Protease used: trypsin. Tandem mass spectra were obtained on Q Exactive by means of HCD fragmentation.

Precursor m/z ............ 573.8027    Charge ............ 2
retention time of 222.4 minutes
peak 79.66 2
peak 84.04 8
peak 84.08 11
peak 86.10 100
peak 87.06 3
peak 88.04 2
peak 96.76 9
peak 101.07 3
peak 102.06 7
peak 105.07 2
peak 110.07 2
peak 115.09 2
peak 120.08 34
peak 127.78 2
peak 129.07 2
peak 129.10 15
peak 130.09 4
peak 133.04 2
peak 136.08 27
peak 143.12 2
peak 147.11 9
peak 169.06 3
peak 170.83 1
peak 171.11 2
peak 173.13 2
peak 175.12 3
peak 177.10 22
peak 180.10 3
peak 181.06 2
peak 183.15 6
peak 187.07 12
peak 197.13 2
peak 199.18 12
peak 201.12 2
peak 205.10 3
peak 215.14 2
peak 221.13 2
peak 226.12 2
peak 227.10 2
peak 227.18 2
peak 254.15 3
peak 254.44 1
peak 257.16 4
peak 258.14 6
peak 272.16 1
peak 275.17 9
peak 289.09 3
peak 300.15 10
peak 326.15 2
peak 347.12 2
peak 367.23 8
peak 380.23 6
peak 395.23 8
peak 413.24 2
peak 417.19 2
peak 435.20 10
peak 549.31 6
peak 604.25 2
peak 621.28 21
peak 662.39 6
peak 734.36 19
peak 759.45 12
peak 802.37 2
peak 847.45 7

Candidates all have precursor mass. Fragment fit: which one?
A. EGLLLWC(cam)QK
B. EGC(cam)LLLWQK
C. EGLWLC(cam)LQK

A, peptide EGLLLWC(cam)QK.

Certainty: 0.99
Ion assignments: imm(L/I) (86.10); y4 (621.28); y5 (734.36); y1-H2O (129.10); internal-LL-CO (199.18); b2 (187.07); imm(K-NH3) (84.08); y3 (435.20); b3 (300.15); y1 (147.11); y2 (275.17); imm(E-H2O) (84.04); b4-H2O (395.23); a1 (102.06); y6 (847.45); y2-NH3 (258.14); y2-H2O (257.16); y1-NH3 (130.09); b2-H2O (169.06); internal-C(cam)Q (289.09); imm(Q) (101.07); internal-LL (227.18); internal-WC(cam) (347.12); y3-H2O (417.19); internal-GL (171.11); y4-NH3 (604.25); b4 (413.24); internal-GL-CO (143.12); imm(C(cam)) (133.04); a3 (272.16)